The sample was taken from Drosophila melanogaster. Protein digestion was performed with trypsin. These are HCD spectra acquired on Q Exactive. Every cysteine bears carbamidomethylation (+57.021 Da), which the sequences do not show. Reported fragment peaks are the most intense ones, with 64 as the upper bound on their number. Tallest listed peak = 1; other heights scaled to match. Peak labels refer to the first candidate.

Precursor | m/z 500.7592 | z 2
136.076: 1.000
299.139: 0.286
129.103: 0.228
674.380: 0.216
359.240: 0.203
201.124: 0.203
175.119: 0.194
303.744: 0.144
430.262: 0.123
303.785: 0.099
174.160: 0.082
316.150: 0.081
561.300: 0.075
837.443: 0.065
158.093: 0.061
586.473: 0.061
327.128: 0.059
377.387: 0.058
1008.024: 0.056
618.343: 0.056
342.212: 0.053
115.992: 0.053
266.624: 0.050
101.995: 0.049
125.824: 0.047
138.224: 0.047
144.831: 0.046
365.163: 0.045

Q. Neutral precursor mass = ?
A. In daltons, 999.504, from (m/z − 1.00728) × 2.

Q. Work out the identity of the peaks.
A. 175.119 is y1, 359.240 is y3, 561.300 is y5, 674.380 is y6, 837.443 is y7, 327.128 is b2, 158.093 is y1-NH3, 342.212 is y3-NH3, 299.139 is a2, 201.124 is int LS, 316.150 is int LSD, 136.076 is immonium Y

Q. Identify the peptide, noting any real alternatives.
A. YYLSDLAR, very strong

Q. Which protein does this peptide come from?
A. G protein alpha q subunit (Galphaq, P23625), residues 153 to 160.